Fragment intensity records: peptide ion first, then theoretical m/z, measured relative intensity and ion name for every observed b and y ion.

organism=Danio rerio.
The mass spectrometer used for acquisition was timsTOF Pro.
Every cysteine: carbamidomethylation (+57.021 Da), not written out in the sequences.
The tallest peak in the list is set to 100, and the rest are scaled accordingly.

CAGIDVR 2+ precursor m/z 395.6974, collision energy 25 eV
232.0750; 13 b2
274.1874; 70 y2
289.0965; 6 b3
389.2143; 45 y3
502.2984; 15 y4
559.3198; 100 y5
630.3569; 71 y6

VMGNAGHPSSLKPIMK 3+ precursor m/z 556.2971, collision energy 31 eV
278.1533; 31 y2
402.1806; 21 b4
488.2901; 7 y4
500.7966; 100 y9++
569.3260; 27 y10++
597.8368; 37 y11++
616.3851; 31 y5
633.3553; 32 y12++
638.8270; 26 b13++
667.2980; 22 b7
690.3768; 30 y13++
718.8876; 47 y14++
729.4691; 15 y6
764.3508; 17 b8
784.4078; 13 y15++
816.5012; 23 y7
903.5332; 25 y8
938.4149; 20 b10
1000.5859; 6 y9
1137.6449; 15 y10
1194.6664; 12 y11

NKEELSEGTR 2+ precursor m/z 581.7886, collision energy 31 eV
243.1452; 100 b2
333.1881; 19 y3
372.1878; 88 b3
462.2307; 71 y4
501.2303; 46 b4
549.2627; 21 y5
614.3144; 62 b5
662.3468; 75 y6
701.3464; 27 b6
791.3893; 44 y7
920.4319; 48 y8

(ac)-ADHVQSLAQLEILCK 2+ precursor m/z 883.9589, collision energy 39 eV
307.1435; 38 y2
366.1408; 79 b3
420.2275; 43 y3
465.2092; 95 b4
533.3116; 41 y4
593.2678; 100 b5
662.3542; 45 y5
680.2998; 10 b6
775.4382; 50 y6
793.3839; 62 b7
864.4210; 65 b8
903.4968; 22 y7
974.5339; 56 y8
992.4796; 40 b9
1105.5636; 23 b10
1234.6062; 27 b11
1302.7086; 9 y11

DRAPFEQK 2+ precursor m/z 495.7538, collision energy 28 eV
272.1353; 31 b2
275.1714; 21 y2
343.1725; 44 b3
404.2140; 17 y3
440.2252; 20 b4
551.2824; 9 y4
587.2936; 100 b5
648.3351; 26 y5
716.3362; 91 b6
719.3723; 12 y6
844.3948; 34 b7

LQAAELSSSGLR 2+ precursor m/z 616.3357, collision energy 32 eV
242.1499; 86 b2
313.1870; 47 b3
384.2242; 59 b4
519.2885; 100 y5
606.3206; 43 y6
713.3828; 47 b7
719.4046; 84 y7
848.4472; 59 y8
919.4843; 63 y9
990.5214; 86 y10

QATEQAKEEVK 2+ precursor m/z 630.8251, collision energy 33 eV
200.1030; 24 b2
246.1812; 34 y2
301.1506; 49 b3
375.2238; 9 y3
430.1932; 35 b4
504.2664; 100 y4
629.2889; 33 b6
632.3614; 25 y5
703.3985; 71 y6
757.3839; 32 b7
831.4570; 35 y7
886.4265; 10 b8
960.4996; 39 y8
1015.4691; 50 b9
1061.5474; 45 y9
1114.5375; 10 b10
1132.5845; 9 y10

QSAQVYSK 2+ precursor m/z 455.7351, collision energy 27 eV
287.1350; 100 b3
397.2082; 70 y3
415.1936; 67 b4
496.2766; 44 y4
624.3351; 40 y5
677.3253; 50 b6
695.3723; 10 y6
782.4043; 36 y7